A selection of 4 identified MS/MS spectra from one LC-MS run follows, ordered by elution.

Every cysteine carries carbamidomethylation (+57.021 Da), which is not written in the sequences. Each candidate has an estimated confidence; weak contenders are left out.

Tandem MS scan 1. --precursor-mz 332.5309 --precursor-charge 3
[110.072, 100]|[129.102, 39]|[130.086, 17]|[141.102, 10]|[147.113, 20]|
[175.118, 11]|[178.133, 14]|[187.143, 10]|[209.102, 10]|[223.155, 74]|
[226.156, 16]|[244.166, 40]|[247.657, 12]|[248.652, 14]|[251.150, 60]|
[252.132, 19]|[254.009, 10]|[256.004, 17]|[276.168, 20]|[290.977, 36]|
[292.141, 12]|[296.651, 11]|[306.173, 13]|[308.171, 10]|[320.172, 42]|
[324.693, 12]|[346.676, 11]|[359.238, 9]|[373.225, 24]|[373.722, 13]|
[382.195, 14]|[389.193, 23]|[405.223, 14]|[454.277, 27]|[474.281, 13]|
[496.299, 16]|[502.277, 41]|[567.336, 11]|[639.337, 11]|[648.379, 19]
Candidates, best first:
* HIPPGHIPK, probability 0.99
Modifications: none
Mass error: -0.4 ppm
Taxon: Homo sapiens
Residues the ladder does not order: H1-I2
Ion assignments: 110.072 immonium H, 223.155 a2, 251.150 b2, 320.172 b6^2, 502.277 b5, 244.166 y2, 129.102 y1-H2O, 373.225 y7^2, 389.193 PPGH internal, 147.113 y1, 276.168 y5^2, 648.379 y6, 252.132 PPG internal, 130.086 y1-NH3, 226.156 y2-H2O, 405.223 PGHI internal, 474.281 a5, 324.693 y6^2, 247.657 y4^2, 292.141 PGH internal, 639.337 b6, 308.171 GHI internal

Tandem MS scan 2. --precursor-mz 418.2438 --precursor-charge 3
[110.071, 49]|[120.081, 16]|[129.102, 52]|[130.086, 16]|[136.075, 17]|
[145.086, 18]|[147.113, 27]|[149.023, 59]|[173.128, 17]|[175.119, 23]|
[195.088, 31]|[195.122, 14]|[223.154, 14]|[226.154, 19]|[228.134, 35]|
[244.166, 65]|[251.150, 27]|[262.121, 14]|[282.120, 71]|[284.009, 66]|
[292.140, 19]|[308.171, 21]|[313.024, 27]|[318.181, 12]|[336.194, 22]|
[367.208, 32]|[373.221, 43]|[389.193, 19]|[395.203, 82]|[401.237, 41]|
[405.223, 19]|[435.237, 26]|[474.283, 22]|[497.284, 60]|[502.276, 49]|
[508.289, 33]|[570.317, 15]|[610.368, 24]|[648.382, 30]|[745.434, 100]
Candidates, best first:
* LSGHIPPGHIPK, probability 0.99
Modifications: none
Mass error: +0.6 ppm
Taxon: Homo sapiens
Residues the ladder does not order: S2-H4, P7-I10
Ion assignments: 745.434 y7, 395.203 b4, 282.120 SGH internal, 244.166 y2, 129.102 y1-H2O, 502.276 PPGHI internal, 110.071 immonium H, 373.221 y7^2, 508.289 b5, 367.208 a4, 648.382 y6, 147.113 y1, 308.171 GHI internal, 389.193 PPGH internal, 405.223 GHIP internal, 292.140 PGH internal, 226.154 y2-H2O, 173.128 a2, 130.086 y1-NH3, 570.317 y11^2

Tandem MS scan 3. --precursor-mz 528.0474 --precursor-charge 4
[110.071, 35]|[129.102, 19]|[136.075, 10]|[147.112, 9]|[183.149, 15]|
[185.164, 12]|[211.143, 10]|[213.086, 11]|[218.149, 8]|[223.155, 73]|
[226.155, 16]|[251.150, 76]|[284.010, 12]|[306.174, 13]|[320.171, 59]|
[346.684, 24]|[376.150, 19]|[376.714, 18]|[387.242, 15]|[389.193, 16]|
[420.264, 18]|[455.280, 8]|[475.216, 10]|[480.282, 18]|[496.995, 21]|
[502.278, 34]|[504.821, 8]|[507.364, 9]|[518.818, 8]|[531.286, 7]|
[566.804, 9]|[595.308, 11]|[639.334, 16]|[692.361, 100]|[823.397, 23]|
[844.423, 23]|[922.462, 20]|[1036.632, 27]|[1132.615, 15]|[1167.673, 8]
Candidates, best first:
* HIPPGHIPKPIVMPDYVAK, probability 0.99
Modifications: none
Mass error: +0.0 ppm
Taxon: Homo sapiens
Residues the ladder does not order: H1-I2, P3-G5, P8-K9, P10-I11, Y16-V17
Ion assignments: 692.361 y6, 251.150 b2, 223.155 a2, 320.171 b6^2, 110.071 immonium H, 502.278 b5, 346.684 y6^2, 823.397 y7, 922.462 y8, 376.150 PDY internal, 129.102 y1-H2O, 480.282 y4, 376.714 b7^2, 389.193 PPGH internal, 639.334 b6, 226.155 PK internal, 1132.615 y10, 183.149 IP-CO internal, 595.308 y5, 213.086 PD internal, 211.143 IP internal, 475.216 PDYV internal, 136.075 immonium Y, 147.112 y1, 566.804 y10^2, 218.149 y2

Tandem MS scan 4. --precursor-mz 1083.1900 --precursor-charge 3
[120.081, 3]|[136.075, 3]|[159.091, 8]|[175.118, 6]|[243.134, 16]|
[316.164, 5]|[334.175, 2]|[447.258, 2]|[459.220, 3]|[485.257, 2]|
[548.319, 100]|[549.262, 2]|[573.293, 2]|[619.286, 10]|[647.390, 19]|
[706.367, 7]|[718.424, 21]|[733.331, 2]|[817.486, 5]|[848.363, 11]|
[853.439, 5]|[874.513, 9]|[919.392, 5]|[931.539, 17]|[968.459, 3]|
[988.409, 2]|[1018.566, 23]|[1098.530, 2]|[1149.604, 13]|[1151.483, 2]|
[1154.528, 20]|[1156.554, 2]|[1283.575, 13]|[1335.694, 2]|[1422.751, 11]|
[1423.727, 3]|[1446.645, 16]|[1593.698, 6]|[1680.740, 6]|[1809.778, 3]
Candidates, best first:
* [Acetyl]-SFLCANDASYVVAQWASWMSGGVAVPLYR, probability 0.90
Modifications: acetylation on the N-terminus
Mass error: +6.6 ppm
Taxon: Homo sapiens
Residues the ladder does not order: S1-S17, P26-Y28
Ion assignments: 548.319 y4, 1018.566 y10, 718.424 y6, 647.390 y5, 931.539 y9, 1149.604 y11, 874.513 y8, 159.091 immonium W, 175.118 y1, 817.486 y7, 136.075 immonium Y, 120.081 immonium F, 1335.694 y12

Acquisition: Material from Homo sapiens was analysed. Fragmentation | HCD.